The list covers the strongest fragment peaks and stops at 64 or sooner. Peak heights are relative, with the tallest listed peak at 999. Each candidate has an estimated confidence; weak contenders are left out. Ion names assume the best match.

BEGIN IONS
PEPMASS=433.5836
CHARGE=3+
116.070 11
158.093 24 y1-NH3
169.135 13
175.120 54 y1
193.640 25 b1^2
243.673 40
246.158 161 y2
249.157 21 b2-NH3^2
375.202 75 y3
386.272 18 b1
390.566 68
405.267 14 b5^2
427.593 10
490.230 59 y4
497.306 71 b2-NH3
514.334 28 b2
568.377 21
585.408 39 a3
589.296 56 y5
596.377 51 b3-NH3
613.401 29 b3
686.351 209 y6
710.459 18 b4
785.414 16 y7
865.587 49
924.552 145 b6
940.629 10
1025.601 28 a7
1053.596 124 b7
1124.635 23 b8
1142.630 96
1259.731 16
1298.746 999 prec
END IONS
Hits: {"(tmt)-RQVPVDEAR": 0.99}
Mods: a TMT 6/10/11-plex tag on the N-terminus | Calculated mass: 1297.7305 Da | Precursor mass error: -1.2 ppm | Share of listed intensity explained: 87% | Species: Mus musculus | Measured neutral mass: 1297.729 Da | Order not fixed by the main ion series: none

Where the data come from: The sample was sourced from Mus musculus. Experimental condition: material: brain myelin; mixed conditions: wild type and FA2H knockout at 6, 13 and 17 months. Digestion: trypsin. Spectrometer: LTQ Orbitrap Velos. Fragment peaks have been charge-reduced to 1+ wherever their charge could be determined.